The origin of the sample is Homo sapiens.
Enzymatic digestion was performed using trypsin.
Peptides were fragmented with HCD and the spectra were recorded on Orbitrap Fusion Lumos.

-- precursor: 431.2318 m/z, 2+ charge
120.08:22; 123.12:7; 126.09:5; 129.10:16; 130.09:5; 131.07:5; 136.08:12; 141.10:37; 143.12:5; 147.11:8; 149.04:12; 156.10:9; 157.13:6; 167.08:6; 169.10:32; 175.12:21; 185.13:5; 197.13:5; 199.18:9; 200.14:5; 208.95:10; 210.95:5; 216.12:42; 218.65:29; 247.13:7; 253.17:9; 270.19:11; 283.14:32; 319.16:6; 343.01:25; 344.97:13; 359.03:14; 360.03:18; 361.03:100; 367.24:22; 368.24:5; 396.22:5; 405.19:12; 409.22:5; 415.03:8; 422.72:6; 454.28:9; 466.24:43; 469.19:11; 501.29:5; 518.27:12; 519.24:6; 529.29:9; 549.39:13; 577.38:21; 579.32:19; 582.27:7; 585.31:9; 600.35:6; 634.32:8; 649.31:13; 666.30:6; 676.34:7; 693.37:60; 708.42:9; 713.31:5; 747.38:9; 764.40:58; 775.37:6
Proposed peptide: PANLGYAR
Posterior probability: 99%
Modified residues: none
Bonds covered: 6 of 7
Protein: Transmembrane 7 superfamily member 3 (TM7SF3, Q9NS93)
Location: 166-173
Precursor neutral mass: 860.449 Da
Peptide ends: one end was not made by the enzyme
Assigned peaks: 175.12 [y1], 409.22 [y3], 466.24 [y4], 579.32 [y5], 693.37 [y6], 764.40 [y7], 169.10 [b2], 283.14 [b3], 396.22 [b4], 676.34 [y6-NH3], 747.38 [y7-NH3], 141.10 [a2], 422.72 [prec-NH3²⁺], 136.08 [immonium Y]